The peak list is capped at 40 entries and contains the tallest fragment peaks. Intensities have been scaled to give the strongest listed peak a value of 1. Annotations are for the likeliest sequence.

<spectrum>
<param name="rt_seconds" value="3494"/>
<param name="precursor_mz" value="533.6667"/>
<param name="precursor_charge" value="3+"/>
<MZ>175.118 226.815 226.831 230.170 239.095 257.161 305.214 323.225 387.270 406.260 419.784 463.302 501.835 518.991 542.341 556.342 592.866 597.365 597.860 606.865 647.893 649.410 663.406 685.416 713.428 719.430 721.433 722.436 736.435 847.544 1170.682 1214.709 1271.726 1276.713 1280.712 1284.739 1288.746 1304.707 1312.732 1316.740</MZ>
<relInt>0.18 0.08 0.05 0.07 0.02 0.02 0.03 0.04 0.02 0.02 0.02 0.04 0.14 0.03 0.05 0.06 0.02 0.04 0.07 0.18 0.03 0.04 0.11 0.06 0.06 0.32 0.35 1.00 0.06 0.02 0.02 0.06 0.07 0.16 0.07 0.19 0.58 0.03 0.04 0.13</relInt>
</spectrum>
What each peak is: 606.87 [b5++] | 175.12 [y1] | 663.41 [b6++] | 597.86 [b5-H2O++] | 556.34 [b4++] | 463.30 [b3++] | 597.37 [y7++] | 305.21 [tag ion] | 419.78 [b2++] | 387.27 [y3] | 257.16 [y2-NH3] | 406.26 [b1]
Top hit: (tmtpro)-TK(tmtpro)SWTLVR
Probability: 99%
Elemental formula: C61[13C]14H125N15[15N]4O18
Calculated mass: 1597.9801 Da
Precursor mass error: -1.1 ppm
Precursor neutral mass: 1597.978 Da
Order not shown by the fragments: none

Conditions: Digestion protease: trypsin. Tandem mass spectra were obtained on Orbitrap Fusion Lumos.